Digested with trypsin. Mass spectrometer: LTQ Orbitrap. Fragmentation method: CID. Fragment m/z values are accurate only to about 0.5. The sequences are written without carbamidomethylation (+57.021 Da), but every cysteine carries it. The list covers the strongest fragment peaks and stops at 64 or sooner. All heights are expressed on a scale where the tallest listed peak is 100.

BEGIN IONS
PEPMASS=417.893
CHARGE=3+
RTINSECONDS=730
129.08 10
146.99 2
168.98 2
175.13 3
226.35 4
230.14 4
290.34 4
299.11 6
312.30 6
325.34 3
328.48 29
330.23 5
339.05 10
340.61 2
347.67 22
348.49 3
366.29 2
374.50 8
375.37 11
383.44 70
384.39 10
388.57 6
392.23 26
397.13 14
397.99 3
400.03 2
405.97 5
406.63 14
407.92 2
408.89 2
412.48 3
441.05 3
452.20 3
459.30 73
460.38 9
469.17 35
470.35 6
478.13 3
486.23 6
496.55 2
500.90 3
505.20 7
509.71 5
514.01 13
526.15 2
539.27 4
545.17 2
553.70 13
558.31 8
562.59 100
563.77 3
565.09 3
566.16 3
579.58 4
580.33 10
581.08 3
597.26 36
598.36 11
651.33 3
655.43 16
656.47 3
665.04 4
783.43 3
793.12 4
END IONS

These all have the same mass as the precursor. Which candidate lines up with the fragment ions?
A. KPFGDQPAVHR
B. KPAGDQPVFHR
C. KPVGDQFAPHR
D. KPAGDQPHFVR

Option: B; peptide: KPAGDQPVFHR. Matching the b and y ions to the spectrum gives 10 for A, 20 for B, 9 for C and 15 for D.

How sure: 0.99
Interpreted peaks: 175.13 -> y1, 312.30 -> y2, 459.30 -> y3, 558.31 -> y4, 655.43 -> y5, 328.48 -> y5^2, 783.43 -> y6, 392.23 -> y6^2, 514.01 -> y9^2, 562.59 -> y10^2, 375.37 -> y10^3, 469.17 -> b5, 597.26 -> b6, 347.67 -> b7^2, 397.13 -> b8^2, 539.27 -> b10^2, 580.33 -> b6-NH3, 460.38 -> y3 13C, 470.35 -> b5 13C, 598.36 -> b6 13C, 656.47 -> y5 13C